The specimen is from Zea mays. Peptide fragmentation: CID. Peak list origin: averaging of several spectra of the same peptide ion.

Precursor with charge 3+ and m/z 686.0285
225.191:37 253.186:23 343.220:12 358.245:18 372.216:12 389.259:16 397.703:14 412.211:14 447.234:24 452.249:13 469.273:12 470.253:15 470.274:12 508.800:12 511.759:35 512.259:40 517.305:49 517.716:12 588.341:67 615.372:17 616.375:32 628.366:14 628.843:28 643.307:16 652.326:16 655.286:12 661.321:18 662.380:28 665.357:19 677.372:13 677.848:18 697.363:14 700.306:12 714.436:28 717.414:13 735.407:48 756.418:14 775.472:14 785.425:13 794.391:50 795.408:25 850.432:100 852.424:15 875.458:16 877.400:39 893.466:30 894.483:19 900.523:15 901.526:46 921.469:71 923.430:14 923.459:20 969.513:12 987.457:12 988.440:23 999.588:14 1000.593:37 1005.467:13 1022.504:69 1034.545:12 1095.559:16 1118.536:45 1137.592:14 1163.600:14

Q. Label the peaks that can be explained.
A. 517.31 -> y4 | 588.34 -> y5 +A | 735.41 -> y6 +F | 850.43 -> y7 +D | 921.47 -> y8 +A | 1034.55 -> y9 +L | 1163.60 -> y10 +E | 665.36 -> b7 | 794.39 -> b8 +E | 397.70 -> b8^2 | 893.47 -> b9 +V | 447.23 -> b9^2 | 1022.50 -> b10 +E | 511.76 -> b10^2 | 661.32 -> b13^2 +LAD | 875.46 -> b9-H2O | 1005.47 -> b10-NH3 | 652.33 -> b13-H2O^2 | 655.29 -> internal PEAEVE | 512.26 -> b10^2 iso1 | 795.41 -> b8 iso1 | 894.48 -> b9 iso1

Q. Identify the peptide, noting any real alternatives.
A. APAKPEAEVELADFATQLR
Confidence: 99%

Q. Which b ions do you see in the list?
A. b7, b8, b9, b10 and b13.